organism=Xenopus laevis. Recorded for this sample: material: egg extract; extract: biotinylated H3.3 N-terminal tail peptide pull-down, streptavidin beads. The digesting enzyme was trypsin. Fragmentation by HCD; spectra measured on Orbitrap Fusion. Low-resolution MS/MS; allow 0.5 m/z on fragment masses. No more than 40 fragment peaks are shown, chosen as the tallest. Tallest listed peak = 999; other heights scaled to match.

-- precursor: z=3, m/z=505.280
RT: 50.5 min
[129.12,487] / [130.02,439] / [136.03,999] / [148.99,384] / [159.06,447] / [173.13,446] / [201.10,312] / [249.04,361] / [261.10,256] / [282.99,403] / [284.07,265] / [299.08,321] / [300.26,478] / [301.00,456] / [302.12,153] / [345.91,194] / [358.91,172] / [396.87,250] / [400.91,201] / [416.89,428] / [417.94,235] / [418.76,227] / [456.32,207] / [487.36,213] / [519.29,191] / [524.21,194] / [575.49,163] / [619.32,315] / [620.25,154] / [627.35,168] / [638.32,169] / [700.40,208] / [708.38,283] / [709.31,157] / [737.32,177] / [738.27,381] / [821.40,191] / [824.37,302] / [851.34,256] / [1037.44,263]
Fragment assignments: 129.12 y1-H2O+, 136.03 immonium Y, 249.04 a2+, 261.10 y2+, 519.29 y9++, 575.49 y10++ or y5+, 619.32 y11++, 627.35 b11++, 738.27 y6+, 851.34 y7+, 1037.44 y9+
Suggested sequence: LYSLSVLYKGENK, 0.99
PTMs: none; Share of listed intensity explained: 32%; Backbone bonds with an ion: 5 of 12; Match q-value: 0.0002; Precursor neutral mass: 1512.818 Da; Order not fixed by the main ion series: L1-Y2, S3-L4, S5-V6, Y8-E11, N12-K13